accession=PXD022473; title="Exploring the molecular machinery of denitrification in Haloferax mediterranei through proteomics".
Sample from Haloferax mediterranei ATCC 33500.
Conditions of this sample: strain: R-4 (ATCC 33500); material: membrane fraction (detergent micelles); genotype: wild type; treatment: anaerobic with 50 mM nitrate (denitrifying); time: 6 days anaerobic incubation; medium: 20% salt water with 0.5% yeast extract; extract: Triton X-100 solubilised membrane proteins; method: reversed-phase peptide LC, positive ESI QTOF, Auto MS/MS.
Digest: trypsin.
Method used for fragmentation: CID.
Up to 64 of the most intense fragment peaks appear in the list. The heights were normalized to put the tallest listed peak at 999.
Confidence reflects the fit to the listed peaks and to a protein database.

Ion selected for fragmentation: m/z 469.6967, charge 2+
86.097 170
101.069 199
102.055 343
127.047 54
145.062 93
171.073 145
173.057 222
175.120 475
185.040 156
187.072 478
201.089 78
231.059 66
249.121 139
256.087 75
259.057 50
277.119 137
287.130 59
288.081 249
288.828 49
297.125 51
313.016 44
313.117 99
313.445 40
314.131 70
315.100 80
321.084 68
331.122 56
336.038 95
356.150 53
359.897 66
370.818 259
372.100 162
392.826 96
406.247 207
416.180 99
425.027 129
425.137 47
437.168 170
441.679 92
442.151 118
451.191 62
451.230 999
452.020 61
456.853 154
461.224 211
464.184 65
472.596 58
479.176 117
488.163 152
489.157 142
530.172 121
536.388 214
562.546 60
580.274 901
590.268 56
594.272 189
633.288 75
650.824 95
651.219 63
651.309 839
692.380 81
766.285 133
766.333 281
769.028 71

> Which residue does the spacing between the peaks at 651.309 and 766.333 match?
The gap amounts to 115.024; the matching residue is aspartate (D) at residue mass 115.027.

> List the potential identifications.
- GDDAEFER [very high]

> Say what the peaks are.
102.055 = imm(E), 145.062 = a2, 173.057 = b2, 175.120 = y1, 187.072 = internal DA, 201.089 = internal AE, 231.059 = internal DD, 277.119 = internal EF, 288.081 = b3, 451.230 = y3, 488.163 = b5, 580.274 = y4, 651.309 = y5, 766.333 = y6

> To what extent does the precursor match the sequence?
Error +1.2 ppm vs. calculated m/z 469.6961.

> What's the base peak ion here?
m/z: 451.230 | Ion: y3 | Description: the last 3 residues (FER), charge 1+

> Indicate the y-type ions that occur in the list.
y1, y3, y4, y5 and y6.